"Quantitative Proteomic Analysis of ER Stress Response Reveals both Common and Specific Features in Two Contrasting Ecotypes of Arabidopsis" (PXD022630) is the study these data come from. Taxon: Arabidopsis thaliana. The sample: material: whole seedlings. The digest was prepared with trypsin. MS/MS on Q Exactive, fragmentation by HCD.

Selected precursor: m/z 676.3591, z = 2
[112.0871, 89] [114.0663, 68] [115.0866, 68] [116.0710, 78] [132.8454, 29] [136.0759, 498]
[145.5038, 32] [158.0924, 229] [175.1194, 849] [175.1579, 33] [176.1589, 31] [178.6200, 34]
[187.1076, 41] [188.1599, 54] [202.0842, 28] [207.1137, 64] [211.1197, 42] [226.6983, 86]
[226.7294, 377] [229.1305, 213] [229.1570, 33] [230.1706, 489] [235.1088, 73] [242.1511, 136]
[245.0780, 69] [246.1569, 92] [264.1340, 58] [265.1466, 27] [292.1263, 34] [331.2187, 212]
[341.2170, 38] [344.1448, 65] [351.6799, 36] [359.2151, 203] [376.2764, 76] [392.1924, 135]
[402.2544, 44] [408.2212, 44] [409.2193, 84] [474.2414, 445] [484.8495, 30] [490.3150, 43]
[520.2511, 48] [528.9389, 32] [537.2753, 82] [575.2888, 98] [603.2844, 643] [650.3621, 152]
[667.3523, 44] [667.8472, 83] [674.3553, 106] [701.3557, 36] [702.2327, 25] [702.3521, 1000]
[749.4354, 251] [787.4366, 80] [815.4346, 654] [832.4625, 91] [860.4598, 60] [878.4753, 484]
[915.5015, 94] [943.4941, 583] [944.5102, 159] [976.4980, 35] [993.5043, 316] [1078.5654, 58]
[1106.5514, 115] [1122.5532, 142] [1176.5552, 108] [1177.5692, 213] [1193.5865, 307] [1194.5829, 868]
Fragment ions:
- 175.12: y1
- 246.16: y2
- 409.22: y3
- 537.28: y4
- 650.36: y5
- 749.44: y6
- 878.48: y7
- 993.50: y8
- 359.22: b1
- 474.24: b2
- 603.28: b3
- 702.35: b4
- 815.43: b5
- 943.49: b6
- 1106.55: b7
- 158.09: y1-NH3
- 229.13: y2-NH3
- 392.19: y3-NH3
- 520.25: y4-NH3
- 860.46: y7-H2O
- 331.22: a1
- 575.29: a3
- 674.36: a4
- 787.44: a5
- 915.50: a6
- 1078.57: a7
- 667.35: p-H2O 2+
- 667.85: p-NH3 2+
- 207.11: internal-YA-CO
- 235.11: internal-YA
- 242.15: internal-LQ
- 245.08: internal-DE
- 264.13: internal-QY-CO
- 292.13: internal-QY
- 341.22: internal-VLQ
- 344.14: internal-DEV
- 112.09: imm(R-NH3)
- 136.08: imm(Y)
- 230.17: whole tag
- 944.51: b6 13C
Plausible peptides:
- [TMT6plex]-EDEVLQYAR (confidence 90%)
Mods: a TMT 6/10/11-plex tag on the N-terminus
Theoretical neutral mass: 1350.6982 Da
Bond coverage: 8 of 8
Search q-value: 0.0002
Order taken from the database: none